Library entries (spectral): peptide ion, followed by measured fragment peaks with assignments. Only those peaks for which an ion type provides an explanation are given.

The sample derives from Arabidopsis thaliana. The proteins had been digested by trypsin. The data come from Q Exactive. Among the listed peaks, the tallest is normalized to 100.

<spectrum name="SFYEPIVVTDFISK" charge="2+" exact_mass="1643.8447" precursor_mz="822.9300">
<mz>147.112 183.149 201.123 207.113 211.144 235.107 265.117 293.113 310.212 347.228 364.150 398.170 409.280 463.219 494.297 499.221 527.216 559.824 609.326 625.353 710.375 809.433 908.506 1021.586 1100.622 1118.644 1151.559 1229.671 1247.677 1410.751</mz>
<intensity>2.6 10.9 16.8 31.5 10.0 26.5 6.4 19.4 7.6 2.8 4.0 22.6 3.1 2.7 5.5 3.9 3.9 23.9 4.0 3.5 12.7 22.6 28.8 8.4 3.2 100.0 2.8 5.1 17.3 12.7</intensity>
<ann>"y1" "PI-CO internal" "VT internal" "a2" "PI internal" "b2" "YE-CO internal" "YE internal" "PIV internal" "y3" "TDF internal" "b3" "PIVV internal" "VTDF internal" "y4" "a4" "b4" "y10^2+" "y5" "PIVVTD internal" "y6" "y7" "y8" "y9" "y10-H2O" "y10" "b10" "y11-H2O" "y11" "y12"</ann>
</spectrum>
Probability: 99%